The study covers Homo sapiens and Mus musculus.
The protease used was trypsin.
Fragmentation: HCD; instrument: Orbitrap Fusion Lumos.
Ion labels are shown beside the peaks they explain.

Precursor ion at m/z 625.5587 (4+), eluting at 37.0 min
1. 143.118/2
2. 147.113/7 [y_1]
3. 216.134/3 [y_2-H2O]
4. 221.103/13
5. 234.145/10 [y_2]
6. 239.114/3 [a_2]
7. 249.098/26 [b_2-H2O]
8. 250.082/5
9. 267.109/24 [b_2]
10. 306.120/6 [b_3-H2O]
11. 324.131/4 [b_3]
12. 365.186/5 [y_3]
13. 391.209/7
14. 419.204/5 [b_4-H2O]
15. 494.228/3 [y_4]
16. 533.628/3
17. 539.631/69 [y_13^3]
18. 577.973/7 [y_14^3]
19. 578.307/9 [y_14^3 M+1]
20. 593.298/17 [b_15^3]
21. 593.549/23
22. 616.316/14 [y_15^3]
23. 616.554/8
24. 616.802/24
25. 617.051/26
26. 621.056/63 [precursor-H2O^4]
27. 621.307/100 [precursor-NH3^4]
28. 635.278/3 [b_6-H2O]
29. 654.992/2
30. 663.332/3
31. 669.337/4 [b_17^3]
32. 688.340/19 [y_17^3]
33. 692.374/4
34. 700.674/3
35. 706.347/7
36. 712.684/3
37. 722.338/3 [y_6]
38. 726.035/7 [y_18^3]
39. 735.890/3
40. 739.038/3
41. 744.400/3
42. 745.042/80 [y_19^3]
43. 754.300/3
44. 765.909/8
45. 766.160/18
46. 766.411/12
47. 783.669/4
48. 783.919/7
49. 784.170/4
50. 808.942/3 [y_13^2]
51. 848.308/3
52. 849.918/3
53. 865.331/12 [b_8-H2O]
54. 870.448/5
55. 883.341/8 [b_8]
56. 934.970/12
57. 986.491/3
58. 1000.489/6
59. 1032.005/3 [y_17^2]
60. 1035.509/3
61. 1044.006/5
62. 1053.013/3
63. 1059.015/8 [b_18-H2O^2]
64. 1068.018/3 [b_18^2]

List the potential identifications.
1) EHGITDDDLRVRQEIVEEMSK (98%)

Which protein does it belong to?
Terminal uridylyltransferase 4 (TUT4, Q5TAX3, Homo sapiens), residues 365 to 385.

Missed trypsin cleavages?
2, located after R10 and R12.